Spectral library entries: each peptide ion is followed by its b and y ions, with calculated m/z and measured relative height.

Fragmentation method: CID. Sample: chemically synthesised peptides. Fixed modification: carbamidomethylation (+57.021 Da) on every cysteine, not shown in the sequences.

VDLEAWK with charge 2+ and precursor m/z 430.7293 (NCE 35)
147.113 2 y1
215.103 32 b2
323.682 4 y5^2
328.187 6 b3
333.192 5 y2
381.195 1 y6^2
404.229 14 y3
457.229 4 b4
528.266 2 b5
533.272 21 y4
646.356 100 y5
714.346 4 b6
761.383 30 y6

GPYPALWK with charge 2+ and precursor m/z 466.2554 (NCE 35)
147.113 2 y1
155.081 8 b2
259.160 1 y4^2
307.687 1 y5^2
318.145 33 b3
333.192 7 y2
389.218 28 y6^2
415.198 1 b4
437.745 7 y7^2
446.276 2 y3
486.235 2 b5
517.313 3 y4
599.319 5 b6
614.366 100 y5
777.429 33 y6
785.398 7 b7
874.482 1 y7

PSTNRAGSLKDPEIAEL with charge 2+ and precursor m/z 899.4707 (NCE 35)
261.145 1 y2
286.140 1 b3
332.182 1 y3
386.191 1 b8^2
400.183 1 b4
442.733 1 b9^2
445.266 1 y4
506.780 1 b10^2
514.287 1 y9^2
556.284 5 b5
564.294 2 b11^2
574.308 1 y5
586.314 1 y11^2
612.820 1 b12^2
627.321 4 b6
671.361 39 y6
677.341 7 b13^2
684.342 3 b7
733.884 34 b14^2
756.904 1 y14^2
769.402 27 b15^2
771.374 3 b8
786.388 4 y7
807.428 3 y15^2
833.923 37 b16^2
850.944 2 y16^2
884.458 12 b9
914.483 3 y8
1012.553 29 b10
1027.567 2 y9
1114.599 1 y10
1127.580 100 b11
1171.620 2 y11
1224.633 1 b12
1242.658 2 y12
1353.676 4 b13
1398.759 1 y13
1466.760 1 b14
1512.802 1 y14
1537.797 1 b15
1613.849 1 y15
1666.839 1 b16
1700.881 1 y16

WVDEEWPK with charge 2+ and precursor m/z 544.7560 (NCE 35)
244.166 15 y2
280.147 1 y4^2
286.155 20 b2
401.182 2 b3
402.182 1 y6^2
430.245 9 y3
451.716 1 y7^2
530.225 2 b4
559.287 5 y4
659.267 2 b5
688.330 7 y5
803.357 100 y6
845.346 4 b6
902.425 8 y7
942.399 2 b7

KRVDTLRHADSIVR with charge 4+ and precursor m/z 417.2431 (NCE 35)
128.762 1 b3^3
137.597 1 y2^2
143.105 1 b2^2
167.104 1 b4^3
175.119 5 y1
194.139 1 y3^2
237.655 2 y4^2
250.153 6 b4^2
266.480 1 y7^3
274.187 40 y2
285.203 1 b2
290.515 1 b7^3
295.169 1 y5^2
300.677 1 b5^2
318.514 1 y8^3
330.687 8 y6^2
336.202 2 b8^3
356.209 1 y9^3
357.219 1 b6^2
359.881 5 b9^3
384.272 13 b3
387.271 15 y3
389.891 100 y10^3
398.223 44 b10^3
399.217 6 y7^2
427.234 9 b11^3
428.234 1 y11^3
435.269 2 b7^2
461.256 2 y12^3
464.928 3 b12^3
474.303 50 y4
477.267 5 y8^2
497.951 1 b13^3
499.299 13 b4
503.799 13 b8^2
513.290 5 y13^3
533.809 5 y9^2
539.317 2 b9^2
584.333 24 y10^2
589.330 14 y5
596.831 3 b10^2
600.346 1 b5
640.347 4 b11^2
660.367 1 y6
691.381 1 y12^2
696.889 2 b12^2
713.430 1 b6
746.423 1 b13^2
797.426 1 y7
869.532 1 b7

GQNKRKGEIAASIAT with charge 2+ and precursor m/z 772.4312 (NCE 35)
300.130 1 b3
304.187 1 y3
385.225 1 b7^2
391.219 1 y4
428.225 1 b4
462.256 1 y5
506.288 1 b9^2
533.293 1 y6
541.807 4 b10^2
558.822 1 y11^2
577.325 12 b11^2
584.326 3 b5
620.841 12 b12^2
622.870 1 y12^2
646.377 2 y7
677.383 61 b13^2
679.891 1 y13^2
712.902 100 b14^2
769.443 1 b7
775.420 1 y8
832.441 1 y9
898.485 4 b8
960.536 1 y10
1011.569 5 b9
1082.607 4 b10
1116.637 1 y11
1153.644 3 b11
1240.676 1 b12
1244.732 1 y12
1353.760 1 b13
1358.775 1 y13
1424.797 1 b14

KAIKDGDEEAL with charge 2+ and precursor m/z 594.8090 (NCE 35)
200.139 4 b2
203.139 10 y2
307.187 1 b6^2
313.223 28 b3
332.182 4 y3
364.701 4 b7^2
429.222 8 b8^2
441.318 18 b4
461.224 14 y4
493.743 45 b9^2
495.243 3 y9^2
529.262 100 b10^2
530.761 8 y10^2
556.345 15 b5
613.367 5 b6
633.273 12 y6
728.394 69 b7
748.300 8 y7
857.436 26 b8
876.395 23 y8
986.479 26 b9
989.479 22 y9
1057.516 9 b10
1060.516 43 y10